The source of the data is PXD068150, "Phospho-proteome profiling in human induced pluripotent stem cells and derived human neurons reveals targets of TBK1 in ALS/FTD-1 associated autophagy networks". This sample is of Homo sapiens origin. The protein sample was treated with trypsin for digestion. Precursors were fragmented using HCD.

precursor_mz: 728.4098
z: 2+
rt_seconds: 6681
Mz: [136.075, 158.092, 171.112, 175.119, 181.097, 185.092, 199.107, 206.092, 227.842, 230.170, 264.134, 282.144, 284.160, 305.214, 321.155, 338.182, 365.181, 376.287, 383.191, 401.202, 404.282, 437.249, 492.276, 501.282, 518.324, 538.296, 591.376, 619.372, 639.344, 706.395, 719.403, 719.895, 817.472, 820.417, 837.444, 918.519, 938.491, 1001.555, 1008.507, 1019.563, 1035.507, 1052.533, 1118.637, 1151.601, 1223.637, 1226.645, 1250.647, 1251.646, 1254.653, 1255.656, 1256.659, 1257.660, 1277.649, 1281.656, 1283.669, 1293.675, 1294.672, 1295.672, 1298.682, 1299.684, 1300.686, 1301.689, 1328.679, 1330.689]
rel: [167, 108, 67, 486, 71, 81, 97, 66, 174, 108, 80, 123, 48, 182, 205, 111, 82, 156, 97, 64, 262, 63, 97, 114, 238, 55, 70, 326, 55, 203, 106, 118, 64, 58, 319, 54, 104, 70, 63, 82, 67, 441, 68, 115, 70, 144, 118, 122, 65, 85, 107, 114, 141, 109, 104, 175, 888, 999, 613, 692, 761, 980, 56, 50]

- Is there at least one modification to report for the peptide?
  Yes, the peptide has a TMTpro tag on the N-terminus.

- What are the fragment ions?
  136.075: imm. Y, 158.092: y1-NH3+, 175.119: y1+, 305.214: whole tag, 321.155: y2-NH3+, 338.182: y2+, 376.287: a1+, 401.202: TPTT internal, 404.282: b1+, 437.249: y3+, 518.324: b2+, 538.296: y4+, 591.376: a3+, 619.372: b3+, 639.344: y5+, 719.403: p-H2O++, 719.895: p-NH3++, 817.472: b5+, 820.417: y7-NH3+, 837.444: y7+, 918.519: b6+, 938.491: y8+, 1001.555: b7-H2O+, 1019.563: b7+, 1035.507: y9-NH3+, 1052.533: y9+, 1118.637: b8+

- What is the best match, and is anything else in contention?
  [TMTpro]-VNTPTTTVYR (99%)

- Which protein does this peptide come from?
  Threonine--tRNA ligase 1, cytoplasmic (TARS1, P26639), residues 244 to 253.

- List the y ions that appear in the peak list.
  y1, y2, y3, y4, y5, y7, y8 and y9.

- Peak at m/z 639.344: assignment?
  mz=639.344; ion=y5+; description=the last 5 residues (TTVYR), charge 1+

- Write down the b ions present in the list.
  b1, b2, b3, b5, b6, b7 and b8.